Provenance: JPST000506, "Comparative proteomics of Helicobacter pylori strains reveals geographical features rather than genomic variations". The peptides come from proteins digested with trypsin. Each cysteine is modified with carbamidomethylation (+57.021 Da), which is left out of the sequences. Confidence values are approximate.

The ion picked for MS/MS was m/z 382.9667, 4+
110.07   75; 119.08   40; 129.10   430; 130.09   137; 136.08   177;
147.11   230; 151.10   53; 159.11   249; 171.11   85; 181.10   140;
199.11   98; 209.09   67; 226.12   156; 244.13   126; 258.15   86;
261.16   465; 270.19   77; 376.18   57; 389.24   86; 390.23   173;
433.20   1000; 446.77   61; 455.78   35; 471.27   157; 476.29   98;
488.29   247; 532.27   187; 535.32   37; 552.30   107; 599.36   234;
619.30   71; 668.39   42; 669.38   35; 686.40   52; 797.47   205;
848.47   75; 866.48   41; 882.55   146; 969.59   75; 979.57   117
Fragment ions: 147.11 y1 +K, 261.16 y2 +N, 376.18 y3 +D, 433.20 y4 +G, 532.27 y5 +V, 619.30 y6 +S, 270.19 b2 +RL, 471.27 b4 +SN, 599.36 b5 +K, 797.47 b7 +PT, 455.78 b8^2 +I, 129.10 y1-H2O, 130.09 y1-NH3, 244.13 y2-NH3, 390.23 b7-H2O^2, 446.77 b8-H2O^2, 979.57 b9-H2O, 171.11 internal PT-CO, 181.10 internal PT-H2O, 199.11 internal PT
Candidate: RLSNKPTISVGDNK
Reliability: firm
Calculated mass: 1527.8369 Da
Backbone bonds with an ion: 10 of 13